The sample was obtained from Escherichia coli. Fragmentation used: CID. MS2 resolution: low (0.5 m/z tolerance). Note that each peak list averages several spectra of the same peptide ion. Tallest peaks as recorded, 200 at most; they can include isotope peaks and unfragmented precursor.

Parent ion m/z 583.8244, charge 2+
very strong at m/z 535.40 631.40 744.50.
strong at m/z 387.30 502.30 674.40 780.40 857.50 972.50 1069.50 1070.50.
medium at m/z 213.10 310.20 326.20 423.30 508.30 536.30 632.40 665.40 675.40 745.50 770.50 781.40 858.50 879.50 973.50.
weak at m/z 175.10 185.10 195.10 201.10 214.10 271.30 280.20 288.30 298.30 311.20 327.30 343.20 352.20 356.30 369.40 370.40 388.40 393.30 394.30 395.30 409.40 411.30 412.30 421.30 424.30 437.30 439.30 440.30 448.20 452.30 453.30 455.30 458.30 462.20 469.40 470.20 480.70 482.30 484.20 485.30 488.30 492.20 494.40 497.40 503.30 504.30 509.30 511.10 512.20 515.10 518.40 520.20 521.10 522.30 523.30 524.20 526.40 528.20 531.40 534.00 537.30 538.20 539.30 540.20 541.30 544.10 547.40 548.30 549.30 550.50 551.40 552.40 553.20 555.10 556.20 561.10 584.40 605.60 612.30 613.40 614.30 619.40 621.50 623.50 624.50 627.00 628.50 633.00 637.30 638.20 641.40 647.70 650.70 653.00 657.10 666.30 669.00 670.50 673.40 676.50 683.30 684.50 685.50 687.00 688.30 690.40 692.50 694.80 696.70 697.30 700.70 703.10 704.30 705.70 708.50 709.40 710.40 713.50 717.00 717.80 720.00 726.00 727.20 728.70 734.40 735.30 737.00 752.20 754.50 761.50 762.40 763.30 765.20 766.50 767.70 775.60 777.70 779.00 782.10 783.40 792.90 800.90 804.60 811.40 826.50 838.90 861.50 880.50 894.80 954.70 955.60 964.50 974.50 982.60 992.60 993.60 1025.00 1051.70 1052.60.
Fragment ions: y1 = 175.10 | y2 = 288.30 | y3 = 387.30 | y4 = 502.30 | y5 = 631.40 | y6 = 744.50 | y7 = 857.50 | y8 = 972.50 | y9 = 1069.50 | y9²⁺ = 535.40 | b3 = 310.20 | b4 = 423.30 | b6 = 665.40 | b7 = 780.40 | b8 = 879.50 | b9 = 992.60 | y5-H2O = 613.40 | y9-H2O²⁺ = 526.40 | a4 = 395.30 | a5 = 508.30 | y3 M+1 = 388.40 | b4 M+1 = 424.30 | y4 M+1 = 503.30 | y5 M+1 = 632.40 | b6 M+1 = 666.30 | y6 M+1 = 745.50 | b7 M+1 = 781.40 | y7 M+1 = 858.50 | b8 M+1 = 880.50 | y8 M+1 = 973.50 | b9 M+1 = 993.60 | y9 M+1 = 1070.50
Shortlist:
1. PPDLIEDVLR, probability 0.99
Formula: C52H87N13O17
Calculated monoisotopic mass: 1165.6343 Da
Organism: Escherichia coli